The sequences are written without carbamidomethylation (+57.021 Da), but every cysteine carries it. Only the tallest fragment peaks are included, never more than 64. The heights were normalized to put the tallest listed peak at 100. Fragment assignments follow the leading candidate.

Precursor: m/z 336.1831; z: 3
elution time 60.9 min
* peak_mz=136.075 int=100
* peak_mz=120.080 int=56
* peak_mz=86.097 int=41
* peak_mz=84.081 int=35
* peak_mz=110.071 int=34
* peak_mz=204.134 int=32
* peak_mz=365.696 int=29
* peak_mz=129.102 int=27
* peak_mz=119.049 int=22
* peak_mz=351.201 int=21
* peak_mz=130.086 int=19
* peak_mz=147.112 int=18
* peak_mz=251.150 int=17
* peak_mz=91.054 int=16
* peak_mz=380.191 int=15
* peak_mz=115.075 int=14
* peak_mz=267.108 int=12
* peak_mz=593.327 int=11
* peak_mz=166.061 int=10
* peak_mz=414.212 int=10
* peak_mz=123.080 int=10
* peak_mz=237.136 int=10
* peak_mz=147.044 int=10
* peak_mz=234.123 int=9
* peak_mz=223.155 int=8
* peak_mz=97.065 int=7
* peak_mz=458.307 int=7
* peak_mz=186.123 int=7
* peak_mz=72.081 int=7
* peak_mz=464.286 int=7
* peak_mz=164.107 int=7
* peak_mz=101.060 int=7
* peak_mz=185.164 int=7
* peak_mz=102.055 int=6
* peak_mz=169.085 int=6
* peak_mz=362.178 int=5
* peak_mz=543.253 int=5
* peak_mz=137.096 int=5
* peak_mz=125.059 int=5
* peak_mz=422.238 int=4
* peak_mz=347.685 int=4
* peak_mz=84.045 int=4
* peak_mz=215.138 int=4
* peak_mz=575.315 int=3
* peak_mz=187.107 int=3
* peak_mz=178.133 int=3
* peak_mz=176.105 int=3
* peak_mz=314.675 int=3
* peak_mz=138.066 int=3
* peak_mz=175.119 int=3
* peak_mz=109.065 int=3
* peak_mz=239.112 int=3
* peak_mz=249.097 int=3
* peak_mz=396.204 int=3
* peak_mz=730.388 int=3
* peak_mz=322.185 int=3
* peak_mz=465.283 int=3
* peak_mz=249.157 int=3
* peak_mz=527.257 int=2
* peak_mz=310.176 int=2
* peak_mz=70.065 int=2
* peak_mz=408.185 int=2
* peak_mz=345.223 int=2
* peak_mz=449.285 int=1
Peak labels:
- 147.11: y1
- 204.13: y2
- 351.20: y3
- 176.11: y3++
- 464.29: y4
- 593.33: y5
- 730.39: y6
- 365.70: y6++
- 422.24: y7++
- 414.21: b3
- 543.25: b4
- 129.10: y1-H2O
- 130.09: y1-NH3
- 186.12: y2-H2O
- 187.11: y2-NH3
- 575.32: y5-H2O
- 396.20: b3-H2O
- 249.16: a2
- 223.16: int LH-CO
- 239.11: int HE-CO
- 249.10: int HE-H2O
- 251.15: int LH
- 267.11: int HE
- 362.18: int LHE-H2O
- 380.19: int LHE
- 527.26: int HEIF
- 84.05: immonium E-H2O
- 84.08: immonium K-NH3
- 86.10: immonium L/I
- 102.06: immonium E
- 110.07: immonium H
- 120.08: immonium F
- 136.08: immonium Y
Best hit: YLHEIFGK (confidence 99%)
Formula: C49H71N11O12; Bonds covered: 7 of 7; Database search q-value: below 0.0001

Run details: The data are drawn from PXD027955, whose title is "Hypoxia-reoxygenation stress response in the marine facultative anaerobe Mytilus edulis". Organism(s): Mytilus edulis. Sample details: material: digestive gland mitochondria; extract: phosphoprotein enrichment; treatment: normoxic control. Enzyme: trypsin. Measured on Q Exactive.